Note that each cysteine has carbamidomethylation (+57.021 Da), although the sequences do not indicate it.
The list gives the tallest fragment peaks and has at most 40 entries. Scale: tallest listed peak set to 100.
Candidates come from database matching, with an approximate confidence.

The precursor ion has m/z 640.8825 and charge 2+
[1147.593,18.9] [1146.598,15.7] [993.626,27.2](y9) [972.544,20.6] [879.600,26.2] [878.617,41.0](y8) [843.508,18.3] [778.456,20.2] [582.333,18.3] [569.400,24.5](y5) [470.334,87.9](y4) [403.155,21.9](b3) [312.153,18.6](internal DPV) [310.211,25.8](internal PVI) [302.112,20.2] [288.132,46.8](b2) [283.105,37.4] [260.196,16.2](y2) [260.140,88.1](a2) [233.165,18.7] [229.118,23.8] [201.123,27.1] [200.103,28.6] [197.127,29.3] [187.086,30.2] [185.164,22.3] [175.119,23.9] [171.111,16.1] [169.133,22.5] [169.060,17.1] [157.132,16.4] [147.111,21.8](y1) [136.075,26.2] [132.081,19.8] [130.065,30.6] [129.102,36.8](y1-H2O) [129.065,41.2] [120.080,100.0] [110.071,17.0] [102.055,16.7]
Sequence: TWDPVIVPLLK
Assignment confidence: very high, 99%
Modifications: none | Elemental formula: C63H101N13O15 | Error: -2.8 ppm | Matched intensity: 39% | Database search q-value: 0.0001

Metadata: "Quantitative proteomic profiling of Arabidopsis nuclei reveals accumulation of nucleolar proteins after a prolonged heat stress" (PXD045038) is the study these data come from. The sample analysed here came from Arabidopsis thaliana. Sample details: strain: Col-0; material: seedling nuclei; time: 15-day-old seedlings; medium: MS medium with 1% sucrose; extract: nuclear protein extract. Proteins were cut into peptides with trypsin. MS used: Q Exactive Plus.